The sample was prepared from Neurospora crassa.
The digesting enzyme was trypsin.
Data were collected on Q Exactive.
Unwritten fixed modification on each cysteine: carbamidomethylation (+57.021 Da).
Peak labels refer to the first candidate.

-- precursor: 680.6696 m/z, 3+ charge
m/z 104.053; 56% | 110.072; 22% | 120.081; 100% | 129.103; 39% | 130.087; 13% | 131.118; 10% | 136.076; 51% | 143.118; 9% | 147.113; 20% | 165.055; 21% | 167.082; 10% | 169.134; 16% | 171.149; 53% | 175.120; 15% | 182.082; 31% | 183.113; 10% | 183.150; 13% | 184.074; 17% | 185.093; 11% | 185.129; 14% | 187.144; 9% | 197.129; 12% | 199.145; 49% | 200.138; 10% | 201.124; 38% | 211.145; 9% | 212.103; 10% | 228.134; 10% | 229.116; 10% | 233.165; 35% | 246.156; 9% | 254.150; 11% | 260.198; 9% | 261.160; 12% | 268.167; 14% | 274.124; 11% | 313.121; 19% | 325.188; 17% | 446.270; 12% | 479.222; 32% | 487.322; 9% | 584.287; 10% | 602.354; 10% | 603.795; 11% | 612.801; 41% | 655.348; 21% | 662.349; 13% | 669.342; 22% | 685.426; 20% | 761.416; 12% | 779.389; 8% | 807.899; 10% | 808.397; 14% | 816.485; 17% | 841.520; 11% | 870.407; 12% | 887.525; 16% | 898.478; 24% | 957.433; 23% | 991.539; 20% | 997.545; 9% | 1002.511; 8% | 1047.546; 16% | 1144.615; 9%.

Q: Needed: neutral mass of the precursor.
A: (m/z − 1.00728) × 3 = 2038.987 Da.

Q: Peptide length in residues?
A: 18 amino acid residues.

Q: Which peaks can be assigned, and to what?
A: [(182.08, "y1 +Y"), (313.12, "y2 +M"), (870.41, "b7"), (957.43, "b8 +S"), (479.22, "b8++"), (584.29, "b10++ +PL"), (612.80, "b11++ +G"), (669.34, "b12++ +L"), (779.39, "b14++ +YG"), (807.90, "b15++ +G"), (603.80, "b11-H2O++"), (228.13, "GGI internal"), (268.17, "PLG internal"), (104.05, "imm. M"), (110.07, "imm. H"), (120.08, "imm. F"), (136.08, "imm. Y"), (808.40, "b15++ isotope")]

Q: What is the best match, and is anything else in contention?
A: NMRPSFHSPLGLYGGIMY (99%)